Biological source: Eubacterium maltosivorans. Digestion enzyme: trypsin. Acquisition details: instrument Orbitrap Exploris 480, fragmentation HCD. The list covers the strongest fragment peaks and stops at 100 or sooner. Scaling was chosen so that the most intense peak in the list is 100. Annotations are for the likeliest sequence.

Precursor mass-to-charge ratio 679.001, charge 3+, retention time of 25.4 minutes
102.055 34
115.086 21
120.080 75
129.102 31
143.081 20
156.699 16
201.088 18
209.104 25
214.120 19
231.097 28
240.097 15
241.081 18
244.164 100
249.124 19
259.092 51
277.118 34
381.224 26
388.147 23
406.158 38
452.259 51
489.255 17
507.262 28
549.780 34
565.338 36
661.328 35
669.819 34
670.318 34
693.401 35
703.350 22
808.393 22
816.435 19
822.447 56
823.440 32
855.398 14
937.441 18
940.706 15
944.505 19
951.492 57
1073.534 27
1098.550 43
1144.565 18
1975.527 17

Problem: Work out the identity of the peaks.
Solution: imm(E) (102.06) | imm(F) (120.08) | y1-H2O (129.10) | int. AE (201.09) | b2 (209.10) | int. EE-CO (231.10) | int. EE-H2O (241.08) | y2 (244.16) | int. EF-CO (249.12) | int. EE (259.09) | int. EF (277.12) | y3 (381.22) | int. EEF-H2O (388.15) | int. EEF (406.16) | y4 (452.26) | b6-H2O (489.26) | b6 (507.26) | y9 2+ (549.78) | y5 (565.34) | b8-H2O (661.33) | y11-H2O 2+ (669.82) | y11-NH3 2+ (670.32) | y6 (693.40) | b9 (808.39) | y7 (822.45) | b10 (937.44) | y8 (951.49) | y9 (1098.55)

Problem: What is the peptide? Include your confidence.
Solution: AHGAGLTAEEFEEQIAHPK - very high